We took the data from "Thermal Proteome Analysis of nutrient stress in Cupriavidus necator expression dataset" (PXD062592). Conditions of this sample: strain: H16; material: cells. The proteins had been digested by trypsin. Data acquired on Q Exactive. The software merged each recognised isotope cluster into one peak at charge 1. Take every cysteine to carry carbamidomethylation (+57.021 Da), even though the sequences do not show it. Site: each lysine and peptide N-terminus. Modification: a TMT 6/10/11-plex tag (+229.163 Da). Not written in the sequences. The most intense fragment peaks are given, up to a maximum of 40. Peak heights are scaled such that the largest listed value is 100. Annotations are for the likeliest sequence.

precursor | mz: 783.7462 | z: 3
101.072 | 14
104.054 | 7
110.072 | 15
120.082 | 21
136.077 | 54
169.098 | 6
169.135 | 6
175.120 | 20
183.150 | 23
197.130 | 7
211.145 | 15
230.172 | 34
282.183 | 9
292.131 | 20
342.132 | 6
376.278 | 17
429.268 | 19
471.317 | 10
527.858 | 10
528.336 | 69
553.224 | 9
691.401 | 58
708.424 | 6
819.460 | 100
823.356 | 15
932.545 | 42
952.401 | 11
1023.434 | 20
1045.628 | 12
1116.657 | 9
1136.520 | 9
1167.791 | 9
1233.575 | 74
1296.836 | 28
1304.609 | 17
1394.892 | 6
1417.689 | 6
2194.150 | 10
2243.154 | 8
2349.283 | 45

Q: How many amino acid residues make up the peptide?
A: 20 residues.

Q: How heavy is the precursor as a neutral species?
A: By the relation M = (m/z − 1.00728) × 3, M is 2348.217 Da.

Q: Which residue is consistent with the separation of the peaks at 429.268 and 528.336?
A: Observed 99.068, residue mass 99.068, matched to valine (V).

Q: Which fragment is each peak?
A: y(1) +R (175.120), y(4) +SMC (553.224), y(7) +NGV (823.356), y(8) +E (952.401), y(9) +A (1023.434), y(10) +L (1136.520), y(11) +P (1233.575), y(12) +A (1304.609), y(13) +L (1417.689), b(3) +AGA (429.268), b(4) +V (528.336), b(5) +Y (691.401), b(6) +Q (819.460), b(7) +L (932.545), b(8) +L (1045.628), b(9) +A (1116.657), int(AP) (169.098), int(PL-CO) (183.150), int(PL) (211.145), int(LAP) (282.183), int(YQ) (292.131), imm. Q (101.072), imm. M (104.054), imm. Y (136.077), tag ion (230.172)

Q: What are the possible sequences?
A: AGAVYQLLAPLAENGVSMCR
Estimated confidence: 0.99
Other candidates: n/a

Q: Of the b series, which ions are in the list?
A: b3, b4, b5, b6, b7, b8 and b9.

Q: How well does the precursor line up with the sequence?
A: The computed m/z is 783.7467; the error is therefore -0.7 ppm.

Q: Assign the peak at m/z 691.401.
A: The peak at m/z 691.401 is the ion b(5), which here means the first 5 residues (AGAVY), charge 1+.

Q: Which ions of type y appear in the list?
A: y1, y4, y7, y8, y9, y10, y11, y12 and y13.